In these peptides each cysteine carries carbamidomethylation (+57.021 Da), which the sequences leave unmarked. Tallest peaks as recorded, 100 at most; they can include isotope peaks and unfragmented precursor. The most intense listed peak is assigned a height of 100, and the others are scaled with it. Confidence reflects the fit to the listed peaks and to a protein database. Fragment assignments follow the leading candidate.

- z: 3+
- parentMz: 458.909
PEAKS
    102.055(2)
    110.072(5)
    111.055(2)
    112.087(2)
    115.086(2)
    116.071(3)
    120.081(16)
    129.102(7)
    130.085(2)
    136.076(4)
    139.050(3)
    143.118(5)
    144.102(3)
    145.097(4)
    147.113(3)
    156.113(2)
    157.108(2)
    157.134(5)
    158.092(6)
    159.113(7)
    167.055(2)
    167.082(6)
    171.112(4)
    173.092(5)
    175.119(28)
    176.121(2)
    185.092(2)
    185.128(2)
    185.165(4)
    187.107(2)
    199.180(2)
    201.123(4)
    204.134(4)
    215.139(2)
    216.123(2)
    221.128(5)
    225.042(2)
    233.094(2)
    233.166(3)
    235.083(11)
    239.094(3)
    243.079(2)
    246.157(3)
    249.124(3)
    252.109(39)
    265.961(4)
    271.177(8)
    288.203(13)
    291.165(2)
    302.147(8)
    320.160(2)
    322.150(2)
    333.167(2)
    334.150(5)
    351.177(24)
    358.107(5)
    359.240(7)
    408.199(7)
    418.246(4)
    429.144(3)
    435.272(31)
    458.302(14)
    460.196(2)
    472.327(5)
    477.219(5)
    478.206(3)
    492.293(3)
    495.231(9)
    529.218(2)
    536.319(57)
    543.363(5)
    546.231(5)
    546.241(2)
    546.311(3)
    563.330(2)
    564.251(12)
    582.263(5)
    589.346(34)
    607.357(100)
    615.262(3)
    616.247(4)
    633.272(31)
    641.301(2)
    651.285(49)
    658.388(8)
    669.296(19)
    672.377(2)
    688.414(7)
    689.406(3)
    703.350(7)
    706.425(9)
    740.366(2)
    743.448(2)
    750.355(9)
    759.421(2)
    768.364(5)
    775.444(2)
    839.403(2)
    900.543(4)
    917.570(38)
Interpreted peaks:
110.072	immonium H
112.087	immonium R-NH3
120.081	immonium F
143.118	int(VA-CO)
145.097	int(AT-CO)
157.108	y1-H2O
158.092	y1-NH3
159.113	int(SV-CO)
171.112	int(VA)
173.092	int(AT)
175.119	y1
176.121	y1+i
187.107	int(SV)
221.128	int(TF-CO)
235.083	b2-NH3
249.124	int(TF)
252.109	b2
271.177	y2-NH3
288.203	y2
320.160	int(ATF)
333.167	b3-H2O
334.150	b3-NH3
351.177	b3
408.199	b4
418.246	y3-NH3
435.272	y3
477.219	b5-H2O
478.206	b5-NH3
495.231	b5
536.319	y4
564.251	b6-H2O
582.263	b6
589.346	y5-H2O
607.357	y5
641.301	a7
651.285	b7-H2O
669.296	b7
688.414	y6-H2O
706.425	y6
740.366	a8
750.355	b8-H2O
768.364	b8
775.444	y7-H2O
839.403	b9
Best match: NHVGSSSVATFLR (near certain, 99%)
Molecular formula: C59H95N19O19
Calculated monoisotopic mass: 1373.7052 Da

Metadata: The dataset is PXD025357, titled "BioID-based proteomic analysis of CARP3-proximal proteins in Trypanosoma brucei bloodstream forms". The analysed material came from Trypanosoma brucei. The sample: material: cells; time: bloodstream form. The peptides come from proteins digested with trypsin. The mass spectrometer used for acquisition was Q Exactive. Where isotope peaks gave a fragment's charge, it was converted to its singly charged m/z.